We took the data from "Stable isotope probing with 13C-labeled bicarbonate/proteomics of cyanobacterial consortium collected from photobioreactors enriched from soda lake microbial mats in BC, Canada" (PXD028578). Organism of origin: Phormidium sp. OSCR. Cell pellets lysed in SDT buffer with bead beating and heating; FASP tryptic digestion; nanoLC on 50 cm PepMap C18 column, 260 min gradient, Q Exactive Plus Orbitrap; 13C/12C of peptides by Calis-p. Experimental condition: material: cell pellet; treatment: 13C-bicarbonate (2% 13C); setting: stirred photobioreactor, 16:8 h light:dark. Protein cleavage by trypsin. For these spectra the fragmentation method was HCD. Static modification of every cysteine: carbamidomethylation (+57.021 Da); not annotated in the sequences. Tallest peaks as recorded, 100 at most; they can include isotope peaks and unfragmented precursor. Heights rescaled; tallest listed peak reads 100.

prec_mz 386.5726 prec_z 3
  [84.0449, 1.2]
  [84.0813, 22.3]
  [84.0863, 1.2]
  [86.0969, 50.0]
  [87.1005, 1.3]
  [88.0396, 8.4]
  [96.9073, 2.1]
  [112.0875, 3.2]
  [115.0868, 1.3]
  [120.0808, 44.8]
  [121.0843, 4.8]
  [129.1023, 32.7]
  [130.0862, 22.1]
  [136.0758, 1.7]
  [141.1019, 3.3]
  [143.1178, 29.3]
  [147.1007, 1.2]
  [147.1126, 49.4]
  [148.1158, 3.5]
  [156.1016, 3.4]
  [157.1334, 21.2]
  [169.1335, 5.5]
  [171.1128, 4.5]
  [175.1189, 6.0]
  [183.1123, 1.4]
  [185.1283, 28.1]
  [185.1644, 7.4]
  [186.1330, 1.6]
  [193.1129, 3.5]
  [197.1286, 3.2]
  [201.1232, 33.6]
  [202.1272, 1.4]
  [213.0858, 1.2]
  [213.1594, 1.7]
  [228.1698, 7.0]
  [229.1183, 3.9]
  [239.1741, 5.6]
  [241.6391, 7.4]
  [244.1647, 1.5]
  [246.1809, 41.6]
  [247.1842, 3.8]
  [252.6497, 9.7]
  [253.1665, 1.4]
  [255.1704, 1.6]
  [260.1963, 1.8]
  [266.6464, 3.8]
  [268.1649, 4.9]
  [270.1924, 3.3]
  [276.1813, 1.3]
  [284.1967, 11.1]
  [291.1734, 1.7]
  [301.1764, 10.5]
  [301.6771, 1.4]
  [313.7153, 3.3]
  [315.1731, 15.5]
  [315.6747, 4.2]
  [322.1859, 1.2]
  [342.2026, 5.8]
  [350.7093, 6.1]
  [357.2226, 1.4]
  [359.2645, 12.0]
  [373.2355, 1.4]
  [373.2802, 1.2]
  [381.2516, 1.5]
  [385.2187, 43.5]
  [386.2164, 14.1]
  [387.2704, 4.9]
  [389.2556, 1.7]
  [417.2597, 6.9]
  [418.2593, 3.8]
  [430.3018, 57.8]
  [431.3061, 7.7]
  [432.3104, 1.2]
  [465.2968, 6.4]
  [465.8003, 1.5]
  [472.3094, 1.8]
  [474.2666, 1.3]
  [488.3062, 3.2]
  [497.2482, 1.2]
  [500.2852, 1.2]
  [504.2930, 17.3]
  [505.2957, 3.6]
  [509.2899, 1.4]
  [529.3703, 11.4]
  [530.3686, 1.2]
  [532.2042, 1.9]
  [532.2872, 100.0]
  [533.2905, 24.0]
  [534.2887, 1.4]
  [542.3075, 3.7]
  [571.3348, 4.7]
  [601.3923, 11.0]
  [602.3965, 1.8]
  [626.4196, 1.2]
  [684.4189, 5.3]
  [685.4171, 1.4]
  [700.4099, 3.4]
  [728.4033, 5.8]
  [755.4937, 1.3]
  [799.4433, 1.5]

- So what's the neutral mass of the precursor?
  Neutral mass = 3 × (m/z − 1.00728) = 1156.696 Da.

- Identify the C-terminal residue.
  Lysine [K].

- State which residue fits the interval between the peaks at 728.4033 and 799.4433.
  A difference of 71.0400 is observed; it matches alanine (A), residue mass 71.0371.

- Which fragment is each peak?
  y1 +K at 147.1126, y2 +V at 246.1809, y3 +L at 359.2645, y4 +A at 430.3018, y5 +V at 529.3703, y6 +P at 626.4196, y6++ at 313.7153, y8++ +RF at 465.2968, b2 +DI at 229.1183, b3++ +R at 193.1129, b4 +F at 532.2872, b4++ at 266.6464, b5++ +P at 315.1731, b6 +V at 728.4033, b7 +A at 799.4433, y1-H2O at 129.1023, y1-NH3 at 130.0862, y2-H2O at 228.1698, a1 at 88.0396, a2 at 201.1232, a3 at 357.2226, a4 at 504.2930, a6 at 700.4099, internal VA-CO at 143.1178, internal AL-CO at 157.1334, internal PV-CO at 169.1335, internal VA at 171.1128, internal AL at 185.1283, internal LV-CO at 185.1644, internal PV at 197.1286, internal LV at 213.1594, internal PVA at 268.1649, internal IR at 270.1924, internal VAL at 284.1967, internal PVAL at 381.2516, internal IRF at 417.2597, imm. K-NH3 at 84.0813, imm. L/I at 86.0969, imm. R-NH3 at 112.0875, imm. F at 120.0808, imm. L/I isotope at 87.1005, imm. F isotope at 121.0843, y1 isotope at 148.1158, internal AL isotope at 186.1330, a2 isotope at 202.1272, y2 isotope at 247.1842, b5++ isotope at 315.6747, internal IRF isotope at 418.2593, y4 isotope at 431.3061, y4 2nd isotope at 432.3104, y8++ isotope at 465.8003, a4 isotope at 505.2957, y5 isotope at 530.3686, b4 isotope at 533.2905, b4 2nd isotope at 534.2887

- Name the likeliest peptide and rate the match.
  DIRFPVALVK (secure)